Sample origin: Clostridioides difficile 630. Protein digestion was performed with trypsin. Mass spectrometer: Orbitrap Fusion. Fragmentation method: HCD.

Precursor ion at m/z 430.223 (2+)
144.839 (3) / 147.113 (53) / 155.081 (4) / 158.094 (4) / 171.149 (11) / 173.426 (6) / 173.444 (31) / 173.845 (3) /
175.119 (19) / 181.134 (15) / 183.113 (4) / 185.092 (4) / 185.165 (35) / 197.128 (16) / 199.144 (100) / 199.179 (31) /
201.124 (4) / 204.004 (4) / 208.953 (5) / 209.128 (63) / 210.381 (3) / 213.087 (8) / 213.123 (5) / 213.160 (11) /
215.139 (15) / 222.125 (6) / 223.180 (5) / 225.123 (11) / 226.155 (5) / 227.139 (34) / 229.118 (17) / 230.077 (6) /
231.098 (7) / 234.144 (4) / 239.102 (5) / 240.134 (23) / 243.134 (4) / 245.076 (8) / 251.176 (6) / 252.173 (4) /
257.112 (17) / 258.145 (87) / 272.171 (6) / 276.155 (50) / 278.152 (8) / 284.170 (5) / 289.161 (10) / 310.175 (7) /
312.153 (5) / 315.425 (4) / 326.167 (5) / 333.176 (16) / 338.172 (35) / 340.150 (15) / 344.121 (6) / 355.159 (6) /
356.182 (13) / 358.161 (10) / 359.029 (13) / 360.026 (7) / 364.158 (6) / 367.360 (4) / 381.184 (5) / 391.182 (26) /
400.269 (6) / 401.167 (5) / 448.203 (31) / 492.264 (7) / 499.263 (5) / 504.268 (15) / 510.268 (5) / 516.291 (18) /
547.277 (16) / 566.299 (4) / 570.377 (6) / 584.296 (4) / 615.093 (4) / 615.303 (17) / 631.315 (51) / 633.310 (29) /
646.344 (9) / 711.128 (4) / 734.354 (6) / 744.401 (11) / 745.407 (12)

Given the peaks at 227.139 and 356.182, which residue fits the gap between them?
They sit 129.043 apart, and that matches glutamate (E) (residue mass 129.043).

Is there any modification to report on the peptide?
Yes, it is modified: an acetaldehyde adduct on the N-terminus.

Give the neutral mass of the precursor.
858.431 Da = 2 × (m/z − 1.00728).

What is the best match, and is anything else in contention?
{"(+26)-VTEIDEK": "90%"}

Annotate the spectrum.
199.144 -> a2 | 258.145 -> y2-H2O | 209.128 -> b2-H2O | 147.113 -> y1 | 276.155 -> y2 | 338.172 -> b3-H2O | 227.139 -> b2 | 633.310 -> y5 | 391.182 -> y3 | 229.118 -> int. ID | 615.303 -> y5-H2O | 215.139 -> int. EI-CO | 340.150 -> int. EID-H2O | 504.268 -> y4 | 356.182 -> b3 | 225.123 -> int. EI-H2O | 358.161 -> int. EID | 245.076 -> int. DE | 213.087 -> int. TE-H2O | 231.098 -> int. TE | 734.354 -> y6 | 243.134 -> int. EI | 584.296 -> b5 | 201.124 -> int. ID-CO

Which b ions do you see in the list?
b2, b3 and b5.

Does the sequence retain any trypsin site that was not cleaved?
Zero.